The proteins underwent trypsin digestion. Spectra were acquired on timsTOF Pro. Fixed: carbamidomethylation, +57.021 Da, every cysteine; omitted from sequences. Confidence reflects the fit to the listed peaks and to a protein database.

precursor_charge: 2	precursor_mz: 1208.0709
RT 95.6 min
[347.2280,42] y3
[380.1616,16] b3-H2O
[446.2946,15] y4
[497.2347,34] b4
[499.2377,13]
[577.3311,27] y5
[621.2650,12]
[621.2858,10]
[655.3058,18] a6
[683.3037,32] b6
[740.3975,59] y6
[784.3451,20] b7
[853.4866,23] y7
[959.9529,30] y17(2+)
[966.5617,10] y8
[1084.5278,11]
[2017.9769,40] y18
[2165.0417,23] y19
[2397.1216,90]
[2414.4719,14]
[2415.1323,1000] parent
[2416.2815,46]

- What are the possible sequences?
  YSFVGETGDYNTDIIYMVLSK, 0.99

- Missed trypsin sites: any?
  No missed sites.

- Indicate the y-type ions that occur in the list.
  y3, y4, y5, y6, y7, y8, y17, y18 and y19.

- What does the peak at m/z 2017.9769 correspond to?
  At m/z 2017.9769: y18, corresponding to the last 18 residues (VGETGDYNTDIIYMVLSK), charge 1+.

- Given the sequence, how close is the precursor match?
  We calculate m/z 1208.0749, so the error is -3.3 ppm.